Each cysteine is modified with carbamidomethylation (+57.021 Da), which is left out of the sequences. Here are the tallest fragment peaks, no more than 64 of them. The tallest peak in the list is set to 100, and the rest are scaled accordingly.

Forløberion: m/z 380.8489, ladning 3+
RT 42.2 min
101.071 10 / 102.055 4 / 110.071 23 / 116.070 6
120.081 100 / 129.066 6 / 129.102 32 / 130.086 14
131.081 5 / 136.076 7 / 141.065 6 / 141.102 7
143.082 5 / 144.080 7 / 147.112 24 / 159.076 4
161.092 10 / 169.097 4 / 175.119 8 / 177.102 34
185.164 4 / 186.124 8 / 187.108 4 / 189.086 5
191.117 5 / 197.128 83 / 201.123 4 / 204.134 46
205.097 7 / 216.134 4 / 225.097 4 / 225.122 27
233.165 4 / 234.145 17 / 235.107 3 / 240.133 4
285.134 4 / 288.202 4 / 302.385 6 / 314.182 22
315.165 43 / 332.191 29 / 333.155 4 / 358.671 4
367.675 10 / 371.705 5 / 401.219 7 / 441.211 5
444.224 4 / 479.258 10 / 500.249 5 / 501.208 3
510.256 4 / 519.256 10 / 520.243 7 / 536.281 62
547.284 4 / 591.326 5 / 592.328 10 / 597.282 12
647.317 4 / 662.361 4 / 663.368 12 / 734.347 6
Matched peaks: F immonium (120.081); y(1)-H2O (129.102); y(1) (147.112); H immonium (110.071); y(2) (234.145); y(1)-NH3 (130.086); y(5) (597.282); y(6)(2+) (367.675); a(2) (161.092); y(9)(2+) (520.243); y(6) (734.347); y(7)(2+) (441.211); b(2) (189.086); E immonium (102.055); y(4) (510.256); y(2)-H2O (216.134); y(6)-H2O(2+) (358.671); int HSFE (501.208)
Suggested sequence: TSAFHSFESK
Probability: 99%
PTMs: none; Formula: C51H73N13O17; Calculated mass: 1139.5247 Da; Matched intensity: 34%; Precursor neutral mass: 1139.525 Da; Order not shown by the fragments: F7-E8

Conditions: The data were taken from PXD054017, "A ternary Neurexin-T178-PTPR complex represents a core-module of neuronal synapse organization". Species listed for the study: Mus musculus and Rattus norvegicus. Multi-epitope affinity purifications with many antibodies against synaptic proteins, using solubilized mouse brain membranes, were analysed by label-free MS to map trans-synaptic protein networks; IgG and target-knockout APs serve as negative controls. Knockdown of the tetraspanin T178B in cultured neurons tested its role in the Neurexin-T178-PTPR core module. Brain or neuron membrane fractions solubilized in CL-91, affinity-purified, run briefly on SDS-PAGE, lanes cut in two sections, in-gel trypsin digest; nanoLC C18, acetic acid/acetonitrile gradient, Orbitrap Elite (CID top10) or Q Exactive HF-X (HCD top25), positive mode. Conditions of this sample: material: brain membrane fraction; treatment: none (input membranes); method: Q Exactive HF-X, HCD top25. The protease here was trypsin. The peptide ions were fragmented by HCD.